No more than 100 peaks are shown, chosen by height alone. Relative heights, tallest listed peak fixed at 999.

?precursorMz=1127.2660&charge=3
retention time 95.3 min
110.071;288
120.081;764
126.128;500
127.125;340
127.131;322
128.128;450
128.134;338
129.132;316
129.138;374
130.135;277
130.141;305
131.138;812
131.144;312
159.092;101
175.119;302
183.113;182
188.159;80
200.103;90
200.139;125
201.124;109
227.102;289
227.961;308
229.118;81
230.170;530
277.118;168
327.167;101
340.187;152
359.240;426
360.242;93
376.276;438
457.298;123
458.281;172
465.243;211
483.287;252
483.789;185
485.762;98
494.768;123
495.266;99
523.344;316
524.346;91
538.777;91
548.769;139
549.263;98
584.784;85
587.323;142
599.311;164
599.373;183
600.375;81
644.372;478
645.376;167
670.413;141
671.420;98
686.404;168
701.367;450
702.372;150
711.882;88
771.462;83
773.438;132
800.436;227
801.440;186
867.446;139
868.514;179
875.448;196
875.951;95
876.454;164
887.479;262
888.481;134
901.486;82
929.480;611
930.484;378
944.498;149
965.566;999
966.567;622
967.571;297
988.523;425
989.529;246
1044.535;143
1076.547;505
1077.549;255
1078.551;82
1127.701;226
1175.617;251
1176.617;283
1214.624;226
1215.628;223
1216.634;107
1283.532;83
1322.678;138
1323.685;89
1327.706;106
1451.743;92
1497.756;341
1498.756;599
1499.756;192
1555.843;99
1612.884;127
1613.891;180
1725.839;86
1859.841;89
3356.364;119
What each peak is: 376.276 y1 +K(tmt), 523.344 y2 +F, 670.413 y3 +F, 771.462 y4 +T, 868.514 y5 +P, 965.566 y6 +P, 483.287 y6^2, 457.298 b2 +(tmt)-IN, 599.373 b4 +AA, 686.404 b5 +S, 773.438 b6 +S, 887.479 b7 +N, 988.523 b8 +T, 1214.624 b10 +PE, 1327.706 b11 +I, 340.187 int PEI, 120.081 imm(F), 230.170 tag ion, 126.128 tag reporter, 127.125 tag reporter, 127.131 tag reporter, 128.128 tag reporter, 128.134 tag reporter, 129.132 tag reporter, 129.138 tag reporter, 130.135 tag reporter, 130.141 tag reporter, 131.138 tag reporter, 131.144 tag reporter, 483.789 y6^2 13C, 524.346 y2 13C, 600.375 b4 13C, 671.420 y3 13C, 888.481 b7 13C, 966.567 y6 13C, 967.571 y6 13C2, 989.529 b8 13C, 1215.628 b10 13C, 1216.634 b10 13C2
Hits: {"(tmt)-INAASSNTPEIINLGNFDNSLPPTFFK(tmt)": "firm"}
Calculated monoisotopic mass: 3378.7866 Da
Precursor mass error: -3.1 ppm
Matched intensity: 50%
Bonds covered: 14 of 26
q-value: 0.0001
Neutral mass: 3378.776 Da

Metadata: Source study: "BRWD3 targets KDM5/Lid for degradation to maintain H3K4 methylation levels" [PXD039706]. The sample under study is from Drosophila melanogaster. Experimental condition: material: embryos; time: 18-24 h after egg laying; extract: anti-HA immunoprecipitation; mixed conditions: BRWD3-HA IP and Oregon-R control IP, 3 replicates each. The proteins underwent trypsin digestion. Instrument and fragmentation method: Orbitrap Fusion, HCD.